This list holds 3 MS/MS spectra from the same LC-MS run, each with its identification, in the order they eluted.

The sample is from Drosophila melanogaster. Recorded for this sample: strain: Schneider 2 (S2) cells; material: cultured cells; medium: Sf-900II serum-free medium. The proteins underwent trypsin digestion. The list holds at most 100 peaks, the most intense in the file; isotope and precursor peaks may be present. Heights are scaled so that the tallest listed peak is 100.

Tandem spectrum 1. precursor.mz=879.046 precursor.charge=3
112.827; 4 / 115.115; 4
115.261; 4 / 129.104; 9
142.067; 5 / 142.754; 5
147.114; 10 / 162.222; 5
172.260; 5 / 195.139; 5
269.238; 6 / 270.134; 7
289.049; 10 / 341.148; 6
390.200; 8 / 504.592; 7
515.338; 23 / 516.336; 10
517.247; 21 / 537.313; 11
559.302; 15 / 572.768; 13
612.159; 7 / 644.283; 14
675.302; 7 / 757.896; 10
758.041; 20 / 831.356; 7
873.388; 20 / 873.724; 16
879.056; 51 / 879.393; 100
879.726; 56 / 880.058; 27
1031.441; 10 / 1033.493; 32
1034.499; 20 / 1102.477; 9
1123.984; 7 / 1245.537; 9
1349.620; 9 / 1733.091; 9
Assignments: 147.11: y1 +K, 390.20: y3 +NE, 1033.49: y9, 517.25: y9^2, 831.36: b7, 1031.44: b9 +EA, 1102.48: b10 +A, 644.28: b12^2 +NA, 129.10: y1-H2O, 572.77: y10-H2O^2, 341.15: b3-NH3, 873.39: p-NH3^3, 879.06: p^3, 873.72: p-NH3^3 isotope, 879.39: p^3 isotope, 879.73: p^3 2nd isotope, 880.06: p^3 3rd isotope, 1034.50: y9 isotope
Plausible peptides:
1) KDNSEQEEAANAGEEPSKSEDNEK	0.90

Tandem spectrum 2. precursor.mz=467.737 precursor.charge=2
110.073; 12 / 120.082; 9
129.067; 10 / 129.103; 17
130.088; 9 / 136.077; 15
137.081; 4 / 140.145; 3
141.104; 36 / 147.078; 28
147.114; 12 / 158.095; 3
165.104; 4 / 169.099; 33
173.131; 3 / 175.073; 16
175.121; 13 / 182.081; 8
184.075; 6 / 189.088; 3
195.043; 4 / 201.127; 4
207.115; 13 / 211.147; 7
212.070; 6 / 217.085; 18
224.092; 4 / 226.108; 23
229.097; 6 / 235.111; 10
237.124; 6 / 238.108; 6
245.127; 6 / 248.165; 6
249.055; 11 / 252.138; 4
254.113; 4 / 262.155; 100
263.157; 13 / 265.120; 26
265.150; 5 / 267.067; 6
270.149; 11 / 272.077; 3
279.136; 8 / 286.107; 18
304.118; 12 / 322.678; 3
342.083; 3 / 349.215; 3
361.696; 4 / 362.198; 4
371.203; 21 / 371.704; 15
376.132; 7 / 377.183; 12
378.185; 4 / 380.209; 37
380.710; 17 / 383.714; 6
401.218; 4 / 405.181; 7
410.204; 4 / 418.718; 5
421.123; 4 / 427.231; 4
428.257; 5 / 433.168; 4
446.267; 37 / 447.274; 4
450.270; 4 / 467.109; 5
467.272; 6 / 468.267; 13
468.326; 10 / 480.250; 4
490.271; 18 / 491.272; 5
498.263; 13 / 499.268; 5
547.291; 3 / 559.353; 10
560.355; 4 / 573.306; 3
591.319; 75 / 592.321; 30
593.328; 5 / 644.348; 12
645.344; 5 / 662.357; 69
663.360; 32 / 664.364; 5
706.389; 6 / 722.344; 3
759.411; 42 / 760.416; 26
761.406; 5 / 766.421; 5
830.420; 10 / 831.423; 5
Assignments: 147.11: y1 +K, 248.17: y2 +T, 349.22: y3 +T, 446.27: y4 +P, 559.35: y5 +L, 706.39: y6 +M(+15.99), 229.10: b2 +NN, 376.13: b3 +M(+15.99), 129.10: y1-H2O, 130.09: y1-NH3, 428.26: y4-H2O, 212.07: b2-NH3, 447.27: y4 isotope, 560.36: y5 isotope
Plausible peptides:
1) NNM(+15.99)LPTTK	0.90

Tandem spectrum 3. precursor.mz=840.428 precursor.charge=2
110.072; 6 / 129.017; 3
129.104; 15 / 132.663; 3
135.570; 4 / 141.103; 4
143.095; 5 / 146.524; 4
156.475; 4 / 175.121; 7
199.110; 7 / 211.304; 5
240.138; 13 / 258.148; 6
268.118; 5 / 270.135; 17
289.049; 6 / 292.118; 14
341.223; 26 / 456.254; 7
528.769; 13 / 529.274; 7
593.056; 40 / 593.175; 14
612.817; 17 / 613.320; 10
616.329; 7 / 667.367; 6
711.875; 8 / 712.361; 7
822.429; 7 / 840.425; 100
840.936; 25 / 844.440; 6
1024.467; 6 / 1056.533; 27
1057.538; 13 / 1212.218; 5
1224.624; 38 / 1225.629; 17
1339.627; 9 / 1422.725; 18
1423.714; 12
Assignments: 341.22: y3 +PPK, 616.33: y6 +TSS, 844.44: y8 +EV, 1056.53: y10 +PD, 528.77: y10^2, 1224.62: y12 +PA, 612.82: y12^2, 1422.73: y14 +PT, 711.88: y14^2, 258.15: b2 +KE, 456.25: b4 +PT, 129.10: y1-H2O, 240.14: b2-H2O, 199.11: internal PT, 529.27: y10^2 isotope, 613.32: y12^2 isotope, 1057.54: y10 isotope, 1225.63: y12 isotope
Plausible peptides:
1) KEPTPAPDEVTSSPPK	0.90